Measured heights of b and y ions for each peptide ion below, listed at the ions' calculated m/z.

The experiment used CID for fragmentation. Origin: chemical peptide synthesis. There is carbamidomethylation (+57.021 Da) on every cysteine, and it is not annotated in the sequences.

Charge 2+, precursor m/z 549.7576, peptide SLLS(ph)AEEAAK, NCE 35
201.123/28.0 = b2
218.150/5.0 = y2
289.187/10.0 = y3
314.207/13.0 = b3
418.230/15.0 = y4
449.700/100.0 = y8++
481.206/2.0 = b4
506.242/12.0 = y9++
618.309/12.0 = y6
681.286/4.0 = b6
785.308/50.0 = y7
810.328/2.0 = b7
881.365/2.0 = b8
898.392/50.0 = y8
952.402/5.0 = b9

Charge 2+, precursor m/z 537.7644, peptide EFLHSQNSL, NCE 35
219.134/18.0 = y2
277.118/5.0 = b2
333.177/10.0 = y3
390.202/3.0 = b3
399.709/1.0 = y7++
428.701/5.0 = b7++
461.235/2.0 = y4
472.217/100.0 = b8++
473.243/19.0 = y8++
527.261/9.0 = b4
548.267/4.0 = y5
614.293/2.0 = b5
685.326/6.0 = y6
742.352/10.0 = b6
798.410/7.0 = y7
856.395/17.0 = b7
943.427/13.0 = b8

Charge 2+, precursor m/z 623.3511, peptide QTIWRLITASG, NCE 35
230.114/5.1 = b2
234.108/7.6 = y3
335.156/40.5 = y4
343.198/7.6 = b3
399.735/2.5 = b6++
448.240/15.2 = y5
452.256/2.5 = y8++
456.277/8.9 = b7++
506.801/13.9 = b8++
508.798/8.9 = y9++
529.277/32.9 = b4
542.319/38.0 = b9++
559.322/19.0 = y10++
561.324/8.9 = y6
585.835/96.2 = b10++
685.378/11.4 = b5
717.425/16.5 = y7
798.462/13.9 = b6
903.505/29.1 = y8
911.546/100.0 = b7
1012.594/26.6 = b8
1016.589/20.3 = y9
1083.631/12.7 = b9
1117.636/1.3 = y10

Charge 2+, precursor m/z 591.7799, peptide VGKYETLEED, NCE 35
263.087/9.7 = y2
285.192/3.2 = b3
392.130/6.5 = y3
448.255/6.5 = b4
460.740/6.5 = b8++
505.214/6.5 = y4
525.261/100.0 = b9++
577.298/22.6 = b5
606.262/19.4 = y5
678.346/12.9 = b6
735.304/9.7 = y6
791.430/32.3 = b7
898.368/6.5 = y7
920.472/41.9 = b8
1026.463/6.5 = y8
1049.515/6.5 = b9
1083.484/6.5 = y9

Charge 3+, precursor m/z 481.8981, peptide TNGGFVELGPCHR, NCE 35
216.098/9.0 = b2
273.119/1.0 = b3
285.134/7.0 = y4++
312.178/1.0 = y2
313.645/11.0 = y5++
370.187/15.0 = y6++
434.708/10.0 = y7++
472.209/3.0 = y3
484.243/3.0 = y8++
557.777/24.0 = y9++
569.261/7.0 = y4
586.287/11.0 = y10++
614.798/100.0 = y11++
626.283/8.0 = y5
671.820/11.0 = y12++
705.320/2.0 = b7
739.367/3.0 = y6
818.404/1.0 = b8

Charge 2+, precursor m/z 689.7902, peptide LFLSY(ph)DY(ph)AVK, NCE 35
261.160/25.0 = b2
317.218/3.0 = y3
374.244/12.0 = b3
461.276/6.0 = b4
503.172/6.0 = y7++
560.248/100.0 = y4
633.248/44.0 = y9++
675.275/18.0 = y5
704.305/1.0 = b5
819.332/4.0 = b6
918.305/23.0 = y6
1005.337/74.0 = y7
1062.362/2.0 = b7
1118.421/48.0 = y8
1133.399/2.0 = b8
1232.468/11.0 = b9
1265.489/1.0 = y9

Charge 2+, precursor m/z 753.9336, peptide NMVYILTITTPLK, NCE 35
246.091/6.0 = b2
260.197/2.0 = y2
345.159/19.0 = b3
357.250/18.0 = y3
458.297/100.0 = y4
500.326/2.0 = y9++
508.222/8.0 = b4
559.345/19.0 = y5
581.858/2.0 = y10++
621.307/12.0 = b5
631.392/2.0 = y11++
672.429/14.0 = y6
696.912/8.0 = y12++
734.391/15.0 = b6
773.477/25.0 = y7
835.438/9.0 = b7
886.561/25.0 = y8
948.522/7.0 = b8
999.645/19.0 = y9
1049.570/71.0 = b9
1150.618/4.0 = b10
1162.708/43.0 = y10
1261.777/14.0 = y11
1360.755/4.0 = b12

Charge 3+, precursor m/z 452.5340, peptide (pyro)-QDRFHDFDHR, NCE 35
175.119/4.0 = y1
287.640/2.0 = y4++
312.178/41.0 = y2
334.151/6.0 = b5++
345.154/2.0 = y5++
383.167/2.0 = b3
391.664/30.0 = b6++
427.205/4.0 = y3
465.199/3.0 = b7++
522.712/100.0 = b8++
530.236/3.0 = b4
574.273/5.0 = y4
591.242/2.0 = b9++
667.295/4.0 = b5
689.300/5.0 = y5
782.322/3.0 = b6
1044.417/1.0 = b8

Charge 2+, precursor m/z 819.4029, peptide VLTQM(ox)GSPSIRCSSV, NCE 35
314.207/3.0 = b3
442.266/3.0 = b4
496.745/1.0 = y9++
525.256/5.0 = y10++
589.301/16.0 = b5
593.816/3.0 = b11++
598.774/6.0 = y11++
608.282/1.0 = y5
646.323/10.0 = b6
662.803/20.0 = y12++
673.831/18.0 = b12++
713.327/100.0 = y13++
717.347/43.0 = b13++
721.366/4.0 = y6
760.863/4.0 = b14++
769.869/8.0 = y14++
808.398/8.0 = y7
830.408/1.0 = b8
905.451/2.0 = y8
992.483/31.0 = y9
1049.504/65.0 = y10
1196.540/29.0 = y11
1324.598/5.0 = y12
1346.656/6.0 = b12
1425.646/6.0 = y13
1433.688/2.0 = b13